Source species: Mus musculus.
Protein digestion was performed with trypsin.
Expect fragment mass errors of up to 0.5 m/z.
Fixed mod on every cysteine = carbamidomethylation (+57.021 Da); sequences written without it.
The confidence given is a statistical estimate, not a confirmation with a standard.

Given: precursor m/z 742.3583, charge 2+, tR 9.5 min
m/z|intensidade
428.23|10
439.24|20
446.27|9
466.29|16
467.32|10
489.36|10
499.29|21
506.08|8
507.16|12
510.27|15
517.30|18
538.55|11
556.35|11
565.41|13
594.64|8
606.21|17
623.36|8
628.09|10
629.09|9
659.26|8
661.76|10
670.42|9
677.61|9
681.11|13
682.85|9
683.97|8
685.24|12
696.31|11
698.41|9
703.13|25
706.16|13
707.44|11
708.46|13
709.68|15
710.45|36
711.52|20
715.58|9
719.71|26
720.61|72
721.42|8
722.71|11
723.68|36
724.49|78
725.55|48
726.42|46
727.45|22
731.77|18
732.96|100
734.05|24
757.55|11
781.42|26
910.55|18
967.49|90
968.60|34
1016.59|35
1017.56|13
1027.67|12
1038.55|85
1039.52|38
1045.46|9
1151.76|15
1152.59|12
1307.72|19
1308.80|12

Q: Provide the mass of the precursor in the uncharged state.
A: Evaluating 2 × (m/z − 1.00728) gives 1482.702 Da.

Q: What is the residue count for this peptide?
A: It has 15 residues.

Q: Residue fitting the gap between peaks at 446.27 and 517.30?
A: With a residue mass of 71.04, alanine (A) matches the gap of 71.03.

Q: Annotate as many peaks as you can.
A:
- 439.24: y(3)
- 510.27: y(4)
- 623.36: y(5)
- 710.45: y(6)
- 781.42: y(7)
- 910.55: y(8)
- 967.49: y(9)
- 1038.55: y(10)
- 1151.76: y(11)
- 670.42: y(13)++
- 446.27: b(5)
- 517.30: b(6)
- 1045.46: b(12)
- 428.23: b(5)-H2O
- 499.29: b(6)-H2O
- 556.35: b(7)-H2O
- 685.24: b(8)-H2O
- 489.36: a(6)
- 732.96: precursor-H2O++
- 711.52: y(6) M+1
- 968.60: y(9) M+1
- 1039.52: y(10) M+1
- 1152.59: y(11) M+1

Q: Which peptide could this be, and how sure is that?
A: GSGMIAGEASLAYEK
How sure: high

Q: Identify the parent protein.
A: Acetyl-CoA carboxylase 2 (Acacb, E9Q4Z2), residues 1900 to 1914.

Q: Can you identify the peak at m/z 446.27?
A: m/z 446.27 is b(5): the first 5 residues (GSGMI), charge 1+.

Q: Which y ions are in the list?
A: y3, y4, y5, y6, y7, y8, y9, y10, y11 and y13.

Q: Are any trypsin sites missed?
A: No site was missed.